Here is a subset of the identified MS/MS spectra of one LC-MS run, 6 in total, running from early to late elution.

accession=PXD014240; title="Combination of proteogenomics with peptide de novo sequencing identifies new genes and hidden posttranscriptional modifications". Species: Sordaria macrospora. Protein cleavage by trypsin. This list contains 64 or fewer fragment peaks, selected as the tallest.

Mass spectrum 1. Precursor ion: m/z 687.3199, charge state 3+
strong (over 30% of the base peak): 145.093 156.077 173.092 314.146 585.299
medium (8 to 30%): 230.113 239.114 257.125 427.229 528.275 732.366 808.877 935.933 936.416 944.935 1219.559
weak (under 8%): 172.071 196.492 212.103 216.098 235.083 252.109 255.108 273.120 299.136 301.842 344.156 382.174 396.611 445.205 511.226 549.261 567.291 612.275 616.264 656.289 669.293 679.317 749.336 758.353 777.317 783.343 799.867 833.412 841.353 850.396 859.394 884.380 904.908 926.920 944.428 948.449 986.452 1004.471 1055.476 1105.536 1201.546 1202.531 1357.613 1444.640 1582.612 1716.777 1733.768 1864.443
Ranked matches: {"TAGNTTGTHNTGNTFGTIGTH": 0.99}
Bonds covered: 15 of 20 | Species: Sordaria macrospora
Matched peaks: {"y(1)": 156.077, "internal-GN": 172.071, "b(2)": 173.092, "b(3)-H2O": 212.103, "internal-NT": 216.098, "b(3)": 230.113, "y(2)-H2O": 239.114, "internal-HN": 252.109, "internal-GNT-H2O": 255.108, "y(2)": 257.125, "internal-GNT": 273.120, "y(3)": 314.146, "b(4)": 344.156, "y(4)": 427.229, "b(5)": 445.205, "y(5)": 528.275, "y(6)-H2O": 567.291, "y(6)": 585.299, "b(14)-NH3++": 656.289, "y(7)": 732.366, "y(15)-NH3++": 749.336, "y(16)-NH3++": 799.867, "y(8)": 833.412, "y(17)-NH3++": 850.396, "y(19)++": 944.428, "y(10)-H2O": 986.452, "y(10)": 1004.471, "y(11)": 1105.536, "y(12)-H2O": 1201.546, "y(12)-NH3": 1202.531, "y(12)": 1219.559, "y(17)": 1716.777}

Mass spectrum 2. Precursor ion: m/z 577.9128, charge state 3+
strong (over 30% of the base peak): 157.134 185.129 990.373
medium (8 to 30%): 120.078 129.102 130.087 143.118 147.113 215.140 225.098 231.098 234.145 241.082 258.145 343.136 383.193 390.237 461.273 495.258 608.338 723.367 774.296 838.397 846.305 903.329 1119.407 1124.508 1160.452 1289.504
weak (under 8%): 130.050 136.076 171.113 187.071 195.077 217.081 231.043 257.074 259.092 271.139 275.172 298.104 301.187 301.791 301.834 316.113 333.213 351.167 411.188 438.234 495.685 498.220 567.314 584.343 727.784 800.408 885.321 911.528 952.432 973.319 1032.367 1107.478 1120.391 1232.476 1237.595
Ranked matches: {"ALEEGLSEC(gsh)GYQK": 0.90}
Bonds covered: 10 of 12 | Species: Sordaria macrospora
Matched peaks: {"y(1)-H2O": 129.102, "y(1)-NH3": 130.087, "Y immonium": 136.076, "internal-GL-CO": 143.118, "y(1)": 147.113, "a(2)": 157.134, "internal-GL": 171.113, "b(2)": 185.129, "internal-EG": 187.071, "internal-SE": 217.081, "internal-EE-CO": 231.098, "internal-EE-H2O": 241.082, "y(2)-NH3": 258.145, "internal-EE": 259.092, "y(2)": 275.172, "internal-EEG-H2O": 298.104, "internal-EEG": 316.113, "y(3)": 438.234, "y(4)": 495.258, "y(11)++": 774.296, "y(5)": 903.329, "y(6)": 1032.367, "y(7)": 1119.407, "y(8)": 1232.476, "y(9)": 1289.504}

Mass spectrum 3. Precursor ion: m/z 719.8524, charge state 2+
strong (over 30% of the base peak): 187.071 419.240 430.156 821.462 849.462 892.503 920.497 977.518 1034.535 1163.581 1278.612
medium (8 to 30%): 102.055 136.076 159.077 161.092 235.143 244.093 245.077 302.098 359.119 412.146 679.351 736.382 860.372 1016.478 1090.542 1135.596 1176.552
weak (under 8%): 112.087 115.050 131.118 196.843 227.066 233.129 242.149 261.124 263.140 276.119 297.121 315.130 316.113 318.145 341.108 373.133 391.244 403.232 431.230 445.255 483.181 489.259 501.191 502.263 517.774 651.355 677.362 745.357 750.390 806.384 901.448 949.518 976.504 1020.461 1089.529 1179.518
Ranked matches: {"VYRPYGLAGGEDAA": 0.99}
Bonds covered: 10 of 13 | Species: Sordaria macrospora
Matched peaks: {"E immonium": 102.055, "R-NH3 immonium": 112.087, "internal-GG": 115.050, "Y immonium": 136.076, "internal-GE-CO": 159.077, "y(2)": 161.092, "internal-GE": 187.071, "internal-ED-H2O": 227.066, "internal-PY-CO": 233.129, "a(2)": 235.143, "internal-GLA": 242.149, "internal-GGE": 244.093, "internal-ED": 245.077, "internal-PY": 261.124, "b(2)": 263.140, "y(3)": 276.119, "internal-GED": 302.098, "internal-AGGE": 315.130, "internal-EDA": 316.113, "internal-PYG": 318.145, "internal-GGED": 359.119, "internal-GEDA": 373.133, "a(3)": 391.244, "b(3)": 419.240, "internal-PYGL": 431.230, "b(9)++": 489.259, "y(6)-H2O": 501.191, "internal-PYGLA": 502.263, "b(10)++": 517.774, "b(5)": 679.351, "b(6)": 736.382, "a(7)": 821.462, "b(7)": 849.462, "a(8)": 892.503, "b(8)": 920.497, "a(9)": 949.518, "b(9)": 977.518, "y(11)": 1020.461, "b(10)": 1034.535, "b(11)": 1163.581, "y(12)": 1176.552, "b(12)": 1278.612}

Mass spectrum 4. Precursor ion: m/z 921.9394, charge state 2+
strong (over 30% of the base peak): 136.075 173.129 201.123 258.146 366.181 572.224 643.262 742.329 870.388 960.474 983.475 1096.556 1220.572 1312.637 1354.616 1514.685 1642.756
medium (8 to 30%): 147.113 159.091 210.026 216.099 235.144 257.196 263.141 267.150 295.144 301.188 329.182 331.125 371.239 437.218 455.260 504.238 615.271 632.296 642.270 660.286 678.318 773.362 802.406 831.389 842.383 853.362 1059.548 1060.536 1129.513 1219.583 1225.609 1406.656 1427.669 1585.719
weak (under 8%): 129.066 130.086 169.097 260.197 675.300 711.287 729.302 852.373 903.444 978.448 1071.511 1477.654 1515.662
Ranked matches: {"FFAAWC(cam)VGTAVQNNEK as its M+1 isotope": 0.99}
Bonds covered: 10 of 15 | Species: Sordaria macrospora
Matched peaks: {"y(1)-NH3": 130.086, "y(1)": 147.113, "W immonium": 159.091, "y(2)-H2O": 258.146, "a(2)": 267.150, "b(2)": 295.144, "internal-VGTA": 329.182, "b(3)": 366.181, "b(4)": 437.218, "y(4)": 504.238, "y(5)-NH3": 615.271, "y(5)": 632.296, "y(7)": 802.406, "y(9)": 960.474, "y(10)": 1059.548, "y(11)": 1219.583}

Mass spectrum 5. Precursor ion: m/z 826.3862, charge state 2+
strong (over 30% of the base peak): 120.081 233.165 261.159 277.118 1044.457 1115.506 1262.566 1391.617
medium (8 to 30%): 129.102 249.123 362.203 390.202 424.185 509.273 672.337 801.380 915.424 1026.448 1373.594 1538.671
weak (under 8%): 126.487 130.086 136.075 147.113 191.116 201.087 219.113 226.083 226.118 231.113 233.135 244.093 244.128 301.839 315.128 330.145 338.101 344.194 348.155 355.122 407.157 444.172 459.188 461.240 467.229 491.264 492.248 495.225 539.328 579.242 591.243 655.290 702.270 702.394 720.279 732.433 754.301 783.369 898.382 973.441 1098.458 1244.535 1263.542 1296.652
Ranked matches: {"IFEFAENEYFTNK": 0.99}
Bonds covered: 12 of 12 | Species: Sordaria macrospora
Matched peaks: {"F immonium": 120.081, "y(1)-H2O": 129.102, "y(1)-NH3": 130.086, "Y immonium": 136.075, "y(1)": 147.113, "internal-FA-CO": 191.116, "internal-AE": 201.087, "internal-FA": 219.113, "internal-EN-H2O": 226.083, "internal-FT-H2O": 231.113, "a(2)": 233.165, "internal-EN": 244.093, "y(2)-NH3": 244.128, "internal-FT": 249.123, "b(2)": 261.159, "internal-FE": 277.118, "internal-AEN": 315.128, "internal-EFA-H2O": 330.145, "y(3)-H2O": 344.194, "internal-EFA": 348.155, "y(3)": 362.203, "b(3)": 390.202, "internal-NEY": 407.157, "internal-FEF": 424.185, "internal-AENE": 444.172, "y(4)-H2O": 491.264, "y(4)-NH3": 492.248, "internal-FEFA": 495.225, "y(4)": 509.273, "y(5)": 672.337, "y(6)-H2O": 783.369, "y(6)": 801.380, "y(7)-NH3": 898.382, "y(7)": 915.424, "y(8)-H2O": 1026.448, "y(8)": 1044.457, "y(9)-NH3": 1098.458, "y(9)": 1115.506, "y(10)": 1262.566, "b(11)-H2O": 1373.594, "b(11)": 1391.617, "y(12)": 1538.671}

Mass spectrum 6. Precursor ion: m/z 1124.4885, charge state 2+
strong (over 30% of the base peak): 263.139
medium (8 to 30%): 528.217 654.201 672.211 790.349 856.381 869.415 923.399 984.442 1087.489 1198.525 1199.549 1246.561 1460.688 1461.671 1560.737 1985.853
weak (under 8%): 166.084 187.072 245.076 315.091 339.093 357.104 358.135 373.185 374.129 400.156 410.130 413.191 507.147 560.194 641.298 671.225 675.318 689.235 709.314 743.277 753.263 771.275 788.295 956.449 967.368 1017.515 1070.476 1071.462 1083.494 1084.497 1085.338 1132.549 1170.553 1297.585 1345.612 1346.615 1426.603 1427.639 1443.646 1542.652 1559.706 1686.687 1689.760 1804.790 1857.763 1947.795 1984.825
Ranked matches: {"ADNGSDEVDVDDLLDHFQPF": 0.99}
Bonds covered: 11 of 19 | Species: Sordaria macrospora
Matched peaks: {"y(1)": 166.084, "b(2)": 187.072, "internal-DE": 245.076, "y(2)": 263.139, "b(4)": 358.135, "y(3)-H2O": 373.185, "internal-DNGS": 374.129, "internal-HFQ": 413.191, "internal-DHFQ": 528.217, "b(6)": 560.194, "b(7)-H2O": 671.225, "b(7)-NH3": 672.211, "y(5)": 675.318, "b(7)": 689.235, "b(8)-NH3": 771.275, "b(8)": 788.295, "y(6)": 790.349, "y(10)": 1246.561, "y(12)-NH3": 1443.646, "y(12)": 1460.688, "b(17)": 1857.763, "b(18)": 1985.853}